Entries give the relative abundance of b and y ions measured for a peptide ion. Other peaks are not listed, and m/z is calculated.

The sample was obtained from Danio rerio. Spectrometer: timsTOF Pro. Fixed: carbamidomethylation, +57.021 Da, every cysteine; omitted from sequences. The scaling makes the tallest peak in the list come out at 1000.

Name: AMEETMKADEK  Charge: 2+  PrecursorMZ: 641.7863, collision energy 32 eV
mz:276.155 relInt:460 annotation:y(2)
mz:332.127 relInt:762 annotation:b(3)
mz:391.182 relInt:175 annotation:y(3)
mz:461.170 relInt:428 annotation:b(4)
mz:462.219 relInt:1000 annotation:y(4)
mz:562.218 relInt:159 annotation:b(5)
mz:590.314 relInt:802 annotation:y(5)
mz:693.258 relInt:206 annotation:b(6)
mz:721.355 relInt:492 annotation:y(6)
mz:821.353 relInt:270 annotation:b(7)
mz:822.403 relInt:333 annotation:y(7)
mz:892.390 relInt:71 annotation:b(8)
mz:951.445 relInt:492 annotation:y(8)
mz:1007.417 relInt:508 annotation:b(9)
mz:1080.488 relInt:476 annotation:y(9)

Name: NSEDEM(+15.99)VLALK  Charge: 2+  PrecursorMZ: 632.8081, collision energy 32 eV
mz:260.197 relInt:597 annotation:y(2)
mz:331.125 relInt:130 annotation:b(3)
mz:331.234 relInt:1000 annotation:y(3)
mz:444.318 relInt:468 annotation:y(4)
mz:446.152 relInt:364 annotation:b(4)
mz:543.386 relInt:792 annotation:y(5)
mz:575.194 relInt:506 annotation:b(5)
mz:690.422 relInt:766 annotation:y(6)
mz:722.230 relInt:364 annotation:b(6)
mz:819.464 relInt:624 annotation:y(7)
mz:821.298 relInt:428 annotation:b(7)
mz:934.382 relInt:117 annotation:b(8)
mz:934.491 relInt:624 annotation:y(8)
mz:1063.534 relInt:688 annotation:y(9)
mz:1150.566 relInt:117 annotation:y(10)

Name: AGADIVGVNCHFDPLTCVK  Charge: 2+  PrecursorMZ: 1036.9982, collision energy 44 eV
mz:315.130 relInt:639 annotation:b(4)
mz:406.212 relInt:639 annotation:y(3)
mz:428.214 relInt:347 annotation:b(5)
mz:507.260 relInt:264 annotation:y(4)
mz:527.282 relInt:569 annotation:b(6)
mz:683.372 relInt:583 annotation:b(8)
mz:717.396 relInt:1000 annotation:y(6)
mz:797.415 relInt:500 annotation:b(9)
mz:832.423 relInt:319 annotation:y(7)
mz:979.492 relInt:444 annotation:y(8)

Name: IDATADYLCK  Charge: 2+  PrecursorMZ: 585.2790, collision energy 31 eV
mz:229.118 relInt:450 annotation:b(2)
mz:300.155 relInt:333 annotation:b(3)
mz:307.143 relInt:403 annotation:y(2)
mz:401.203 relInt:271 annotation:b(4)
mz:420.228 relInt:287 annotation:y(3)
mz:472.240 relInt:70 annotation:b(5)
mz:583.291 relInt:1000 annotation:y(4)
mz:698.318 relInt:318 annotation:y(5)
mz:769.355 relInt:736 annotation:y(6)
mz:870.403 relInt:217 annotation:y(7)
mz:941.440 relInt:465 annotation:y(8)
mz:1056.467 relInt:341 annotation:y(9)

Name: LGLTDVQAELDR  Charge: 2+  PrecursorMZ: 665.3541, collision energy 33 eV
mz:284.197 relInt:800 annotation:b(3)
mz:290.146 relInt:509 annotation:y(2)
mz:385.245 relInt:618 annotation:b(4)
mz:403.230 relInt:691 annotation:y(3)
mz:500.271 relInt:764 annotation:b(5)
mz:532.273 relInt:1000 annotation:y(4)
mz:599.340 relInt:400 annotation:b(6)
mz:603.310 relInt:164 annotation:y(5)
mz:727.398 relInt:164 annotation:b(7)
mz:731.368 relInt:364 annotation:y(6)
mz:798.436 relInt:545 annotation:b(8)
mz:830.437 relInt:455 annotation:y(7)
mz:927.478 relInt:364 annotation:b(9)
mz:945.464 relInt:709 annotation:y(8)
mz:1046.511 relInt:655 annotation:y(9)
mz:1216.617 relInt:200 annotation:y(11)

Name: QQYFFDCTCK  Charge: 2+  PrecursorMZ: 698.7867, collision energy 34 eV
mz:257.124 relInt:753 annotation:b(2)
mz:307.143 relInt:534 annotation:y(2)
mz:408.191 relInt:356 annotation:y(3)
mz:420.188 relInt:616 annotation:b(3)
mz:567.256 relInt:137 annotation:b(4)
mz:568.222 relInt:123 annotation:y(4)
mz:683.249 relInt:1000 annotation:y(5)
mz:830.317 relInt:548 annotation:y(6)
mz:977.386 relInt:452 annotation:y(7)
mz:989.382 relInt:123 annotation:b(7)
mz:1140.449 relInt:343 annotation:y(8)

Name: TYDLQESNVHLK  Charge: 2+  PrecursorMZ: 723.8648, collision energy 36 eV
mz:260.197 relInt:771 annotation:y(2)
mz:380.145 relInt:567 annotation:b(3)
mz:397.256 relInt:284 annotation:y(3)
mz:493.229 relInt:257 annotation:b(4)
mz:496.324 relInt:1000 annotation:y(4)
mz:610.367 relInt:473 annotation:y(5)
mz:621.288 relInt:122 annotation:b(5)
mz:697.399 relInt:784 annotation:y(6)
mz:826.442 relInt:338 annotation:y(7)
mz:954.500 relInt:324 annotation:y(8)
mz:1067.584 relInt:797 annotation:y(9)
mz:1182.611 relInt:378 annotation:y(10)

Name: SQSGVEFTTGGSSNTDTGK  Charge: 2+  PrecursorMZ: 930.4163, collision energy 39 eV
mz:303.130 relInt:230 annotation:b(3)
mz:305.182 relInt:494 annotation:y(3)
mz:360.151 relInt:483 annotation:b(4)
mz:420.209 relInt:494 annotation:y(4)
mz:459.220 relInt:1000 annotation:b(5)
mz:521.257 relInt:345 annotation:y(5)
mz:588.262 relInt:644 annotation:b(6)
mz:635.299 relInt:103 annotation:y(6)
mz:722.332 relInt:379 annotation:y(7)
mz:735.331 relInt:586 annotation:b(7)
mz:809.364 relInt:172 annotation:y(8)
mz:836.378 relInt:540 annotation:b(8)
mz:866.385 relInt:161 annotation:y(9)
mz:923.406 relInt:770 annotation:y(10)
mz:937.426 relInt:368 annotation:b(9)
mz:994.448 relInt:299 annotation:b(10)
mz:1024.454 relInt:494 annotation:y(11)
mz:1125.502 relInt:471 annotation:y(12)
mz:1272.570 relInt:115 annotation:y(13)
mz:1401.613 relInt:115 annotation:y(14)

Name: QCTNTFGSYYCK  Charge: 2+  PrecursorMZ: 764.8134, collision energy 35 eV
mz:289.096 relInt:460 annotation:b(2)
mz:307.143 relInt:540 annotation:y(2)
mz:390.144 relInt:380 annotation:b(3)
mz:470.207 relInt:780 annotation:y(3)
mz:504.187 relInt:190 annotation:b(4)
mz:605.235 relInt:100 annotation:b(5)
mz:633.270 relInt:360 annotation:y(4)
mz:720.302 relInt:420 annotation:y(5)
mz:752.303 relInt:190 annotation:b(6)
mz:777.324 relInt:780 annotation:y(6)
mz:924.392 relInt:1000 annotation:y(7)
mz:1025.440 relInt:90 annotation:y(8)
mz:1139.483 relInt:110 annotation:y(9)
mz:1222.483 relInt:330 annotation:b(10)
mz:1240.530 relInt:200 annotation:y(10)

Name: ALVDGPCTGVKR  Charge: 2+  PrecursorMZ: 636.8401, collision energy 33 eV
mz:185.128 relInt:49 annotation:b(2)
mz:284.197 relInt:80 annotation:b(3)
mz:303.214 relInt:175 annotation:y(2)
mz:399.224 relInt:271 annotation:b(4)
mz:402.282 relInt:188 annotation:y(3)
mz:456.245 relInt:152 annotation:b(5)
mz:459.304 relInt:389 annotation:y(4)
mz:553.298 relInt:42 annotation:b(6)
mz:560.352 relInt:300 annotation:y(5)
mz:713.329 relInt:14 annotation:b(7)
mz:720.382 relInt:265 annotation:y(6)
mz:814.376 relInt:117 annotation:b(8)
mz:817.435 relInt:708 annotation:y(7)
mz:871.398 relInt:28 annotation:b(9)
mz:874.456 relInt:1000 annotation:y(8)
mz:970.466 relInt:65 annotation:b(10)
mz:989.483 relInt:956 annotation:y(9)
mz:1088.552 relInt:105 annotation:y(10)
mz:1098.561 relInt:22 annotation:b(11)

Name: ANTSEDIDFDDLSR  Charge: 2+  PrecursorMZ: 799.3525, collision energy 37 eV
mz:262.151 relInt:432 annotation:y(2)
mz:287.135 relInt:919 annotation:b(3)
mz:374.167 relInt:90 annotation:b(4)
mz:375.235 relInt:414 annotation:y(3)
mz:490.262 relInt:658 annotation:y(4)
mz:503.210 relInt:585 annotation:b(5)
mz:605.289 relInt:378 annotation:y(5)
mz:618.237 relInt:622 annotation:b(6)
mz:731.321 relInt:90 annotation:b(7)
mz:752.357 relInt:667 annotation:y(6)
mz:846.348 relInt:81 annotation:b(8)
mz:867.384 relInt:1000 annotation:y(7)
mz:980.468 relInt:288 annotation:y(8)
mz:993.416 relInt:406 annotation:b(9)
mz:1095.495 relInt:288 annotation:y(9)
mz:1108.443 relInt:81 annotation:b(10)
mz:1224.538 relInt:288 annotation:y(10)
mz:1311.570 relInt:99 annotation:y(11)
mz:1336.554 relInt:234 annotation:b(12)
mz:1412.618 relInt:171 annotation:y(12)